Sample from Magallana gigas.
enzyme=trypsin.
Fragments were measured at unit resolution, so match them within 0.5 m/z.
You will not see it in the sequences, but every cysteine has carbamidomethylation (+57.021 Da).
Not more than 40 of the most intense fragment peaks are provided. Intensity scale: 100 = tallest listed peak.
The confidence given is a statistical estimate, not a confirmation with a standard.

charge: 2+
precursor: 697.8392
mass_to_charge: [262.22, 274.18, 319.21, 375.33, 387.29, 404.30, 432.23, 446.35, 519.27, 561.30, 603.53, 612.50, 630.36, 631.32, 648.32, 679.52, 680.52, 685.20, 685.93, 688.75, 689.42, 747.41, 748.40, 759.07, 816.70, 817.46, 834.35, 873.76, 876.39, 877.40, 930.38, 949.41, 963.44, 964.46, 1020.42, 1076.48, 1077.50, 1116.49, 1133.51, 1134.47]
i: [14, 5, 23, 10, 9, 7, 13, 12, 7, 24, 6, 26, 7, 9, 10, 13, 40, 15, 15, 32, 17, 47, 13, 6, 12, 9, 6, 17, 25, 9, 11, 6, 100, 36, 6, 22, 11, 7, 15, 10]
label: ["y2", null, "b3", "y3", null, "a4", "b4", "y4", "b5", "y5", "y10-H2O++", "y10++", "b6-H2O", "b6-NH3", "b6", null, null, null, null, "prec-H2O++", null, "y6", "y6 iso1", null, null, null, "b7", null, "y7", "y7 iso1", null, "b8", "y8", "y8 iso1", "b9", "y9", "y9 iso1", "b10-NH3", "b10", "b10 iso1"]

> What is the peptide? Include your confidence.
1) GNFLSEWDALSR: 99%

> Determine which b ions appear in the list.
b3, b4, b5, b6, b7, b8, b9 and b10.

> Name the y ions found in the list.
y2, y3, y4, y5, y6, y7, y8, y9 and y10.